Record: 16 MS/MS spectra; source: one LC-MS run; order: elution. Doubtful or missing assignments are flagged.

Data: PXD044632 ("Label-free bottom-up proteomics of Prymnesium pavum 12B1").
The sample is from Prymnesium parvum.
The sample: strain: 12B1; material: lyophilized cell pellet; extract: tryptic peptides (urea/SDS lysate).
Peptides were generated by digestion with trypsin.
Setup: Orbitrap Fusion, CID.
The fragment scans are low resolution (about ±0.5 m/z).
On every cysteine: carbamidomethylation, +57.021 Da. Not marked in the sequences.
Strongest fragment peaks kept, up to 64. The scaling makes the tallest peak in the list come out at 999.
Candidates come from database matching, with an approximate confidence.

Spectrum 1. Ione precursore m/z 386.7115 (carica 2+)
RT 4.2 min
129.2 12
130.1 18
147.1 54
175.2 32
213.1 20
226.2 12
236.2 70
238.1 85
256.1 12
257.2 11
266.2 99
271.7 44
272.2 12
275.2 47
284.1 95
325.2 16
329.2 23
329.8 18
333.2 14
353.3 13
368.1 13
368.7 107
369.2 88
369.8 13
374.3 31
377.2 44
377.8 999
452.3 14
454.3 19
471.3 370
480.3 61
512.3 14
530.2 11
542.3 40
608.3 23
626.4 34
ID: ETAPVQK (almost certain)
PTMs: none | Theoretical neutral mass: 771.4127 Da | Precursor mass error: -5.5 ppm | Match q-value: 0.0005 | Source protein: Glutathione transferase (AB1Y20_001821, A0AB34K9P9) | Protein's organism: Prymnesium parvum
Fragment annotation:
147.1,y1
275.2,y2
374.3,y3
471.3,y4
236.2,y4^2
542.3,y5
271.7,y5^2
284.1,b3-18
480.3,b5-18
608.3,b6-18
377.8,precursor-18^2

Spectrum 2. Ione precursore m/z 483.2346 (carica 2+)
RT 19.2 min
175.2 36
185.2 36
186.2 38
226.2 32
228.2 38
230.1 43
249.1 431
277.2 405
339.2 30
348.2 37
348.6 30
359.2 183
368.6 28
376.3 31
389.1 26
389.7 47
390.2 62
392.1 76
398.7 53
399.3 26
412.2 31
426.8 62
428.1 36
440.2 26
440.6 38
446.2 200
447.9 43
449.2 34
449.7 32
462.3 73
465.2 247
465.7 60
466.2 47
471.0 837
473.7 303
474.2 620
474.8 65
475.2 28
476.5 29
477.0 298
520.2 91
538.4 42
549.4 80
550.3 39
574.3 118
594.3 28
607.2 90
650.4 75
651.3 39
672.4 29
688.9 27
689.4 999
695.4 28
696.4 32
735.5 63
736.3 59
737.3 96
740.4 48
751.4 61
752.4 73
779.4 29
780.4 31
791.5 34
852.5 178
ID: IYDQSPSR (almost certain)
PTMs: none | Theoretical neutral mass: 964.4614 Da | Precursor mass error: -7.0 ppm | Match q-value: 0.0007 | Source protein: Alpha-L-arabinofuranosidase B catalytic domain-containing protein (AB1Y20_008860, A0AB34IRQ4) | Protein's organism: Prymnesium parvum
Fragment annotation:
175.2,y1
359.2,y3
446.2,y4
574.3,y5
689.4,y6
852.5,y7
277.2,b2
392.1,b3
520.2,b4
607.2,b5
791.5,b7
249.1,a2
474.2,precursor-18^2

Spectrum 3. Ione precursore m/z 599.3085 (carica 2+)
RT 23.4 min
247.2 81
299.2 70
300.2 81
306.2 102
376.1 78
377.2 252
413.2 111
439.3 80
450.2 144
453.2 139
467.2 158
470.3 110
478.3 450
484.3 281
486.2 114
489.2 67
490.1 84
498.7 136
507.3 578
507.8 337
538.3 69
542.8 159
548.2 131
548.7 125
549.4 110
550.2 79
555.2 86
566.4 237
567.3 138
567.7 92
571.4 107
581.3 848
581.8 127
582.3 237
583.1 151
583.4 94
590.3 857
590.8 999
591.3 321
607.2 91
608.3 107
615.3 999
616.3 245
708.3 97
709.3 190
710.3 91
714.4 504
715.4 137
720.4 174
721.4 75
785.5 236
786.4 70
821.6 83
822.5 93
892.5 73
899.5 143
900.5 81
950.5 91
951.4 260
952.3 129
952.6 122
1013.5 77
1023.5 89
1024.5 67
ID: LANNAVHTAMR (almost certain)
PTMs: none | Theoretical neutral mass: 1196.6084 Da | Precursor mass error: -5.0 ppm | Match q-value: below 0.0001 | Source protein: Phosphofructokinase domain-containing protein (AB1Y20_001010, A0AB34K6H5) | Protein's organism: Prymnesium parvum
Fragment annotation:
306.2,y2
377.2,y3
478.3,y4
615.3,y5
714.4,y6
785.5,y7
899.5,y8
1013.5,y9
507.3,y9^2
299.2,b3
413.2,b4
484.3,b5
720.4,b7
821.6,b8
892.5,b9
1023.5,b10
467.2,b5-17
566.4,b6-17
590.3,precursor-18^2
616.3,y5 13C
715.4,y6 13C
721.4,b7 13C
786.4,y7 13C
900.5,y8 13C
1024.5,b10 13C

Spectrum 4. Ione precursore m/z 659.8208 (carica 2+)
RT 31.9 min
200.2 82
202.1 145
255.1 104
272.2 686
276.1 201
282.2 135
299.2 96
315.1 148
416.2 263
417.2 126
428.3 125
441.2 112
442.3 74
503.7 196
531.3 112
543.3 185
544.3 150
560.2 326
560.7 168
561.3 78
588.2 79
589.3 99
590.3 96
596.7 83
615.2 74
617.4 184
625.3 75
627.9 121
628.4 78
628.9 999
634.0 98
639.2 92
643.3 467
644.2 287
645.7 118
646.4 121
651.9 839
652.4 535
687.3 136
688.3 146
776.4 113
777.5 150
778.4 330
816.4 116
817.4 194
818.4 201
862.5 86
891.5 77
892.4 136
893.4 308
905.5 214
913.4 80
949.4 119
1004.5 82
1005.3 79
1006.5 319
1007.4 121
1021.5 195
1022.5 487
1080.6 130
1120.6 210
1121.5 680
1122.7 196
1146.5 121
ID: AKVEDMNDIQR (almost certain)
PTMs: none | Theoretical neutral mass: 1317.6347 Da | Precursor mass error: -5.8 ppm | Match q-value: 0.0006
Fragment annotation:
416.2,y3
531.3,y4
776.4,y6
891.5,y7
560.2,y9^2
200.2,b2
299.2,b3
428.3,b4
543.3,b5
272.2,b5^2
628.4,y5-17
615.2,y10-18^2
282.2,b3-17

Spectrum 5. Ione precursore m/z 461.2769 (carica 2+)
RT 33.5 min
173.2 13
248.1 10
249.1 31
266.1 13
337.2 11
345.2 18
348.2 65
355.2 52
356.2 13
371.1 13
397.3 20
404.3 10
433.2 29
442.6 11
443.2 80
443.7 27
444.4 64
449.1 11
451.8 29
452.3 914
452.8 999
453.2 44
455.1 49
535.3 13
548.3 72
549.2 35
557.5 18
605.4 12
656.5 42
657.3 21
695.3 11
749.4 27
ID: QHVLPSIK (almost certain)
PTMs: none | Theoretical neutral mass: 920.5444 Da | Precursor mass error: -5.5 ppm | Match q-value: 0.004 | Source protein: GS catalytic domain-containing protein (AB1Y20_014018, A0AB34II45) | Protein's organism: Prymnesium parvum
Fragment annotation:
656.5,y6
397.3,y7^2
249.1,b2-17
348.2,b3-17
452.8,precursor-18^2
657.3,y6 13C

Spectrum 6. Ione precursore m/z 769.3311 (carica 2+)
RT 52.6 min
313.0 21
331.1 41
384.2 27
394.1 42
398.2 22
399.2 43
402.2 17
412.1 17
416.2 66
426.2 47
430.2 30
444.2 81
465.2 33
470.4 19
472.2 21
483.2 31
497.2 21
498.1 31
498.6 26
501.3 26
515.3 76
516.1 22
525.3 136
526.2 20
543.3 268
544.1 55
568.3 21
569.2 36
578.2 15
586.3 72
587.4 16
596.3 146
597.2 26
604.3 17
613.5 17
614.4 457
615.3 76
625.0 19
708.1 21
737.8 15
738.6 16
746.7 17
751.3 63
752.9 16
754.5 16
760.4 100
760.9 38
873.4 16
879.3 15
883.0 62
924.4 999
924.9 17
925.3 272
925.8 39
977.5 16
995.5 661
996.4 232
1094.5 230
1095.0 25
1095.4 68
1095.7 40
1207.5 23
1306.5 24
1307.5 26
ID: AGSDIVAPSDM(+15.99)MDGR (about even); alternatively AGSDIVAPSDMM(+15.99)DGR (about even)
Source protein: Delta-aminolevulinic acid dehydratase (AB1Y20_021214, A0AB34JJ04) | Protein's organism: Prymnesium parvum
Fragment annotation, taking the likeliest candidate:
924.4,y8
995.5,y9
498.1,y9^2
1094.5,y10
1207.5,y11
331.1,b4
444.2,b5
543.3,b6
614.4,b7
1306.5,b13
313.0,b4-18
426.2,b5-18
525.3,b6-18
596.3,b7-18
416.2,a5
515.3,a6
586.3,a7
760.4,precursor-18^2
526.2,b6-18 13C
544.1,b6 13C
597.2,b7-18 13C
615.3,b7 13C
996.4,y9 13C

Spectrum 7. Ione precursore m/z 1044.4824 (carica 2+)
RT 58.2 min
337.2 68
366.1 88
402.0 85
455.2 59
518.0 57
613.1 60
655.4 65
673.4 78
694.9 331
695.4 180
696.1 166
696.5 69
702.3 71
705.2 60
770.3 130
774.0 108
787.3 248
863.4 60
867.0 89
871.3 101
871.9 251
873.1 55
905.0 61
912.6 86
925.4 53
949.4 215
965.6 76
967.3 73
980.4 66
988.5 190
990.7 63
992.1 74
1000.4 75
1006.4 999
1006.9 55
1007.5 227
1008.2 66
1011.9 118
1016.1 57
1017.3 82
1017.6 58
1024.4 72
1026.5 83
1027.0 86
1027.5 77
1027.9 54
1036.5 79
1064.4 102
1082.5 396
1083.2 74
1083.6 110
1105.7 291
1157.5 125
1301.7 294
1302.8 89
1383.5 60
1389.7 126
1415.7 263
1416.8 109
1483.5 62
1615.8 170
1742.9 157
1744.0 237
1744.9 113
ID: SDGAAAAENPVVGPM(+15.99)VSTADGR (highly likely)
PTMs: oxidation on M15 | Theoretical neutral mass: 2086.9589 Da | Precursor mass error: -4.2 ppm | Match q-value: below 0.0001 | Source protein: Altered inheritance of mitochondria protein 24, mitochondrial (AB1Y20_005680, A0AB34J4T9) | Protein's organism: Prymnesium parvum
Fragment annotation:
705.2,y7
949.4,y9
1006.4,y10
1105.7,y11
1301.7,y13
1415.7,y14
1615.8,y16
673.4,b8
787.3,b9
1082.5,b12
1383.5,b15
988.5,y10-18
992.1,y21-18^2
455.2,b6-18
770.3,b9-17
1302.8,y13 13C
1416.8,y14 13C

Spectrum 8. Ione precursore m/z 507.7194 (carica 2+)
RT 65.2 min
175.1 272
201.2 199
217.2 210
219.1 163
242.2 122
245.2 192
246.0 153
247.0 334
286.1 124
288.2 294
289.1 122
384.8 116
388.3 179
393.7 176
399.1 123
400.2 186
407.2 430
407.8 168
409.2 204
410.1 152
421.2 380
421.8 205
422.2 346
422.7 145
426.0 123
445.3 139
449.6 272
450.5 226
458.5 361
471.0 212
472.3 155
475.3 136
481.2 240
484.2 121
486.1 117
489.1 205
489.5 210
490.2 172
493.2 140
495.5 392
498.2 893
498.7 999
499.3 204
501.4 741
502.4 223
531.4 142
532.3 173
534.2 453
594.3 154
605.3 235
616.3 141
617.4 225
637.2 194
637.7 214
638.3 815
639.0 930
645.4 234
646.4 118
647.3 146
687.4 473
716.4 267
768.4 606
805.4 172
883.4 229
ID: MDYALMDR (almost certain)
PTMs: none | Theoretical neutral mass: 1013.4310 Da | Precursor mass error: -6.7 ppm | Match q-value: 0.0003 | Source protein: CNNM transmembrane domain-containing protein (AB1Y20_000579, A0AB34K8Y1) | Protein's organism: Prymnesium parvum
Fragment annotation:
175.1,y1
421.2,y3
534.2,y4
605.3,y5
768.4,y6
384.8,y6^2
883.4,y7
247.0,b2
410.1,b3
481.2,b4
594.3,b5
219.1,a2
498.7,precursor-18^2

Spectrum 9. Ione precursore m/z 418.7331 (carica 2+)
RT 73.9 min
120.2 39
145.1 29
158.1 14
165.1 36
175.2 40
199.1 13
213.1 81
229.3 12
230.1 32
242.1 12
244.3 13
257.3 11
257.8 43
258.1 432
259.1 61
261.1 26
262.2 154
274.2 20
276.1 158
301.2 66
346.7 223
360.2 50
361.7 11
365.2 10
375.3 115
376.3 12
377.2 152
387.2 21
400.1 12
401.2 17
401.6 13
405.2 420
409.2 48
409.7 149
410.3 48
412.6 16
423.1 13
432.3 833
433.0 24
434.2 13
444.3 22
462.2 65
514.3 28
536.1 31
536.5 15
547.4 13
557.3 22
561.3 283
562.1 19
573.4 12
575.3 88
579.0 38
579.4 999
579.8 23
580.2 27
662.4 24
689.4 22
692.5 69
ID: SGLFGLSR (almost certain)
PTMs: none | Theoretical neutral mass: 835.4552 Da | Precursor mass error: -4.2 ppm | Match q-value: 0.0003 | Source protein: Calmodulin (AB1Y20_006987, A0AB34IZV6) | Protein's organism: Prymnesium parvum
Fragment annotation:
175.2,y1
262.2,y2
375.3,y3
432.3,y4
579.4,y5
692.5,y6
346.7,y6^2
145.1,b2
258.1,b3
405.2,b4
462.2,b5
575.3,b6
662.4,b7
561.3,y5-18
387.2,b4-18
444.3,b5-18
557.3,b6-18
230.1,a3
377.2,a4
409.7,precursor-18^2
120.2,immonium F
376.3,y3 13C

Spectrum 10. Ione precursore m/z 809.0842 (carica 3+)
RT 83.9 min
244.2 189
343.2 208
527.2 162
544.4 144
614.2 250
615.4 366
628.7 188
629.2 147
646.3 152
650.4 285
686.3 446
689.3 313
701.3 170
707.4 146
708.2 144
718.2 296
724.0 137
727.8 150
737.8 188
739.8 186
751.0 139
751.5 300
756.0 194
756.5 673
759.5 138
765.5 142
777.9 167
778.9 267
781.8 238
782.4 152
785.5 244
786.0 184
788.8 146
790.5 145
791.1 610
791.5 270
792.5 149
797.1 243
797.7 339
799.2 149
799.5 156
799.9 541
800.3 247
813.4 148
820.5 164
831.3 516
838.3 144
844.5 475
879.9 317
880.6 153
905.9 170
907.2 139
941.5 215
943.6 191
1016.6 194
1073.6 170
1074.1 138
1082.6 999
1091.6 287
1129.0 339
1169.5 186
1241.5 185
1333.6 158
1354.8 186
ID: QQMATSALPQQAVQVSAAANSVPK (highly likely)
PTMs: none | Theoretical neutral mass: 2424.2431 Da | Precursor mass error: -5.1 ppm | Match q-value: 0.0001 | Source protein: Uncharacterized protein (AB1Y20_002799, A0AB34JA02) | Protein's organism: Prymnesium parvum
Fragment annotation:
244.2,y2
343.2,y3
544.4,y5
615.4,y6
686.3,y7
844.5,y9
943.6,y10
797.7,y16^2
718.2,b7
831.3,b8
791.5,b15^2
905.9,b18^2
941.5,b19^2
1091.6,b22^2
629.2,b6-18
701.3,b7-17
813.4,b8-18
782.4,b15-18^2
1082.6,b22-18^2

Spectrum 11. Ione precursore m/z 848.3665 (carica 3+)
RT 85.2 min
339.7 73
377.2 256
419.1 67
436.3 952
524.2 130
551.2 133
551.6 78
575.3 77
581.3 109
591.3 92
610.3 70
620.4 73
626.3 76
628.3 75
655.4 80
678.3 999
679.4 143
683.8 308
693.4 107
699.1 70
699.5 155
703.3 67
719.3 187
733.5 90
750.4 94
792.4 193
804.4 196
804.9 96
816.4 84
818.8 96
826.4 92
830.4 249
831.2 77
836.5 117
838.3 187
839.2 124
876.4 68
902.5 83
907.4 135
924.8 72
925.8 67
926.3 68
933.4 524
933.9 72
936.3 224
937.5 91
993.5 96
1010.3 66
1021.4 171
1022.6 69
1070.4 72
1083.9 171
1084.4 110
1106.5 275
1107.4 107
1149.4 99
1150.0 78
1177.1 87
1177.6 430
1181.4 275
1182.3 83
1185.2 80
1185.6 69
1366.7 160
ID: KFQCEGWGLAGQCNDNPGFMAR (almost certain)
PTMs: only the fixed ones | Theoretical neutral mass: 2542.0940 Da | Precursor mass error: -6.4 ppm | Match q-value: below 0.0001 | Source protein: ShKT domain-containing protein (AB1Y20_023137, A0AB34JDI6) | Protein's organism: Prymnesium parvum
Fragment annotation:
377.2,y3
524.2,y4
581.3,y5
678.3,y6
339.7,y6^2
792.4,y7
907.4,y8
1021.4,y9
1181.4,y10
591.3,y10^2
655.4,y11^2
1366.7,y12
683.8,y12^2
719.3,y13^2
804.4,y15^2
1070.4,y19^2
693.4,b5
750.4,b6
936.3,b7
993.5,b8
1106.5,b9
1177.6,b10
818.8,b14^2
876.4,b15^2
933.4,b16^2
1010.3,b18^2
1083.9,b19^2
1149.4,b20^2
1185.2,b21^2
679.4,y6 13C
937.5,b7 13C
1022.6,y9 13C
1107.4,b9 13C
1182.3,y10 13C

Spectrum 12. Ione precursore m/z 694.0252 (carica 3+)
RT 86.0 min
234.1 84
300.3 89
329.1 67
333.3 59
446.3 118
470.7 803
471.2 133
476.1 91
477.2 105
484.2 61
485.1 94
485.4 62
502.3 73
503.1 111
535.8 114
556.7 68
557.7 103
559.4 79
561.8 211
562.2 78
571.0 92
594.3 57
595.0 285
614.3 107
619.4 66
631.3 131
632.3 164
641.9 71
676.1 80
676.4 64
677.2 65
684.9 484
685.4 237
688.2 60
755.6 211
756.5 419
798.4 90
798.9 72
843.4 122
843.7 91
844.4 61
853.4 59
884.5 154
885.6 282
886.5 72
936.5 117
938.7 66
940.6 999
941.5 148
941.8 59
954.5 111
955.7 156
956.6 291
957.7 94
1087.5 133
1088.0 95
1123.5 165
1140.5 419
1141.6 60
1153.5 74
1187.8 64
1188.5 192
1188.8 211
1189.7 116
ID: VTGNLPAAETWPPSENVGLK (highly likely)
PTMs: none | Theoretical neutral mass: 2079.0637 Da | Precursor mass error: -4.8 ppm | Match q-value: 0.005 | Source protein: Malate dehydrogenase (AB1Y20_004285, A0AB34IXR5) | Protein's organism: Prymnesium parvum
Fragment annotation:
843.4,y8
470.7,y9^2
614.3,y11^2
798.4,y15^2
485.1,b5
853.4,b9
954.5,b10
1140.5,b11
571.0,b11^2
619.4,b12^2
936.5,b10-18
561.8,b11-18^2
940.6,y9 or y18^2
688.2,precursor-18^3
1141.6,b11 13C

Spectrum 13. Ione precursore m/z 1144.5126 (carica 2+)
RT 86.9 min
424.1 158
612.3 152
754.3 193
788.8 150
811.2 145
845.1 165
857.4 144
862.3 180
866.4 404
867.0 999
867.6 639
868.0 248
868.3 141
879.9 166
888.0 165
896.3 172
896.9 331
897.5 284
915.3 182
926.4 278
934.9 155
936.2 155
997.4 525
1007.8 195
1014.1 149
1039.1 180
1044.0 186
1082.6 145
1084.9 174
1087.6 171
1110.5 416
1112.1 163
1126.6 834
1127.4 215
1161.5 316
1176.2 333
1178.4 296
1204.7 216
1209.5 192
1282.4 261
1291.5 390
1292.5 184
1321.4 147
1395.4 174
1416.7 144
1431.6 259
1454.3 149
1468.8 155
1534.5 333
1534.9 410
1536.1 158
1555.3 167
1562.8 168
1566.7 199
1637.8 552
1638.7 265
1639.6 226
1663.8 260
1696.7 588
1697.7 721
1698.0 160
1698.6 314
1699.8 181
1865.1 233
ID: YLM(+15.99)NSEPVEVLASGSCCIDK (highly likely)
PTMs: oxidation on M3 | Theoretical neutral mass: 2287.0171 Da | Precursor mass error: -2.8 ppm | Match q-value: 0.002 | Source protein: Inositol 2-dehydrogenase (AB1Y20_012288, A0AB34K2N9) | Protein's organism: Prymnesium parvum
Fragment annotation:
926.4,y8
997.4,y9
1110.5,y10
1209.5,y11
1534.9,y14
1663.8,y15
1865.1,y17
424.1,b3
754.3,b6
1178.4,b10
1291.5,b11
1161.5,b10-17
1431.6,b13-18
1292.5,b11 13C
1536.1,y14 13C

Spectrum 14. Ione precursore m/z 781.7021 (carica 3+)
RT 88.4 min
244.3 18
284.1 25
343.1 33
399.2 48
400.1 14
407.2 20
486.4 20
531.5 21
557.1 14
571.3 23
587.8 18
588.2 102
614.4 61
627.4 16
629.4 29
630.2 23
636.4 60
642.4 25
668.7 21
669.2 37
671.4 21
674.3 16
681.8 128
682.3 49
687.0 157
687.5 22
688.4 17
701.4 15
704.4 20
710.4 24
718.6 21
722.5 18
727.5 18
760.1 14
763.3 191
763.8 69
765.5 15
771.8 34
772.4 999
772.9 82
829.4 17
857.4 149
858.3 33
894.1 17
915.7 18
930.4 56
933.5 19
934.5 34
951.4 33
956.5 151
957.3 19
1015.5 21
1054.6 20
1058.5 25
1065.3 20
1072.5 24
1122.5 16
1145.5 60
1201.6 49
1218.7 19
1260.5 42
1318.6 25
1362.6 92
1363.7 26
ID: VDVQDEDGLTPLHMAAGYANAR (almost certain)
PTMs: none | Theoretical neutral mass: 2342.0961 Da | Precursor mass error: -5.0 ppm | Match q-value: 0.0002 | Source protein: Uncharacterized protein (AB1Y20_005575, A0AB34J4J5) | Protein's organism: Prymnesium parvum
Fragment annotation:
531.5,y10^2
588.2,y11^2
636.4,y12^2
687.0,y13^2
772.4,y15^2
951.4,y18^2
1015.5,y19^2
1065.3,y20^2
1072.5,b10
343.1,y3-17
669.2,b6-17
763.3,y15-17^2 or y15-18^2

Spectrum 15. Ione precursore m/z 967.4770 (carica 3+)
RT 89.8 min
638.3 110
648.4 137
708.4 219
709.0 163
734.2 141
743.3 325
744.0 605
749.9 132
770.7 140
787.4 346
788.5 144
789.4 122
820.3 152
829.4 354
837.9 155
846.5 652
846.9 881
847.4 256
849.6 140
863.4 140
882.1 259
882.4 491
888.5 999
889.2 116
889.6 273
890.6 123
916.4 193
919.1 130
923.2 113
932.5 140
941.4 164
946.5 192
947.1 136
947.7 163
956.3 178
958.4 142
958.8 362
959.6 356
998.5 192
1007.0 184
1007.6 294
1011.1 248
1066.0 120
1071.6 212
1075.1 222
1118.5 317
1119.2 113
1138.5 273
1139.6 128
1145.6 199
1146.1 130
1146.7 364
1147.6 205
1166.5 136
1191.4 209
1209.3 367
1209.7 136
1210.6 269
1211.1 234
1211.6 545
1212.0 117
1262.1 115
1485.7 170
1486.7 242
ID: GASYTWSQQEAPGAHALSVAPGYVTVPR (highly likely)
PTMs: none | Theoretical neutral mass: 2899.4253 Da | Precursor mass error: -5.6 ppm | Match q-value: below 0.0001 | Source protein: Uncharacterized protein (AB1Y20_005094, A0AB34J5A3) | Protein's organism: Prymnesium parvum
Fragment annotation:
888.5,y8
959.6,y9
1145.6,y11
846.9,y17^2
882.4,y18^2
946.5,y19^2
1118.5,y22^2
1211.6,y23^2
1262.1,y24^2
1138.5,b10
1209.3,b11
1007.0,b20^2
863.4,b8-18
709.0,b14-18^2
734.2,y14^2 or y6
1075.1,y21^2 or b22-18^2
1139.6,b10 13C

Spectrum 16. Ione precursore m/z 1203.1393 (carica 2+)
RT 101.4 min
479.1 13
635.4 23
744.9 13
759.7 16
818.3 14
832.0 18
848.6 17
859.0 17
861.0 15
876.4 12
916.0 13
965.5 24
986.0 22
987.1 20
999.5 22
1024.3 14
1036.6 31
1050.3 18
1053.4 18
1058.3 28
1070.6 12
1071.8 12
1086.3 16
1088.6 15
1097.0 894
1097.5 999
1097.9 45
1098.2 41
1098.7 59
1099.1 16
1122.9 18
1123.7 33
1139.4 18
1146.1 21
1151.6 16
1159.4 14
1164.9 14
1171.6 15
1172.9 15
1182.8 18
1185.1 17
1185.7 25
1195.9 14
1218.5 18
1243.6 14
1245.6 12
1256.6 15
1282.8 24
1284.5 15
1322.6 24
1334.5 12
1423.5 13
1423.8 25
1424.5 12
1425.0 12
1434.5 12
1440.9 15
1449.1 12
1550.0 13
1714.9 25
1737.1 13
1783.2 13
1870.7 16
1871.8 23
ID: LVPPQGVQYTQASAGTTASFLLR (highly likely)
PTMs: none | Theoretical neutral mass: 2404.2751 Da | Precursor mass error: -4.6 ppm | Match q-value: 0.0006 | Source protein: Uncharacterized protein (AB1Y20_004177, A0AB34J760) | Protein's organism: Prymnesium parvum
Fragment annotation:
635.4,y5
1036.6,y10
1123.7,y11
1322.6,y13
1714.9,y16
1097.5,y21^2
1282.8,b12